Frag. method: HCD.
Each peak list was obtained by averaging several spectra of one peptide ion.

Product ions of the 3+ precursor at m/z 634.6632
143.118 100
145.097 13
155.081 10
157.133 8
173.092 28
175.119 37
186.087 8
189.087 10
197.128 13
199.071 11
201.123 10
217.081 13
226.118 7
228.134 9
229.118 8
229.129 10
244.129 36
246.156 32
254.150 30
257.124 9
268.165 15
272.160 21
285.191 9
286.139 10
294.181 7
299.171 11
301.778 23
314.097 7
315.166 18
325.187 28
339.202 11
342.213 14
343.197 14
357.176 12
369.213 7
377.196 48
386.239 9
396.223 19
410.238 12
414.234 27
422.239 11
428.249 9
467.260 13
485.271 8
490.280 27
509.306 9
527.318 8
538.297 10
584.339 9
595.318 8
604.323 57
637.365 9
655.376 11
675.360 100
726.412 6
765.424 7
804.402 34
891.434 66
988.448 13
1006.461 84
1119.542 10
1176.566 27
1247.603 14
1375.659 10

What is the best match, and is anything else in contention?
AVTAALGAAGLDSEANLMAR - 99%

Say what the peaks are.
ion	m/z
a2	143.118
internal TA-CO	145.097
internal TA-H2O	155.081
internal TA	173.092
y1	175.119
internal AN	186.087
internal SE-CO	189.087
internal SE-H2O	199.071
internal VT	201.123
internal SE	217.081
internal TAA-H2O	226.118
internal NL	228.134
internal LD	229.118
y2-NH3	229.129
internal TAA	244.129
y2	246.156
b3-H2O	254.150
internal GAAG	257.124
b3	272.160
internal GLD	286.139
internal ANL	299.171
b4-H2O	325.187
b4	343.197
internal AGLD	357.176
y3	377.196
a5	386.239
b5-H2O	396.223
b5	414.234
y4	490.280
b6-H2O	509.306
b6	527.318
b7	584.339
y5	604.323
b8-H2O	637.365
b8	655.376
y6	675.360
b9	726.412
b10-H2O	765.424
y7	804.402
y8	891.434
y9-H2O	988.448
y9	1006.461
y10	1119.542
y11	1176.566
y12	1247.603
y14	1375.659

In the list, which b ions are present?
b3, b4, b5, b6, b7, b8 and b9.

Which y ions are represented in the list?
y1, y2, y3, y4, y5, y6, y7, y8, y9, y10, y11, y12 and y14.

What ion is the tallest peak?
What appears at m/z 675.360 is y6, namely the last 6 residues (ANLMAR), charge 1+.

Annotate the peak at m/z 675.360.
m/z 675.360 corresponds to y6, i.e. the last 6 residues (ANLMAR), charge 1+.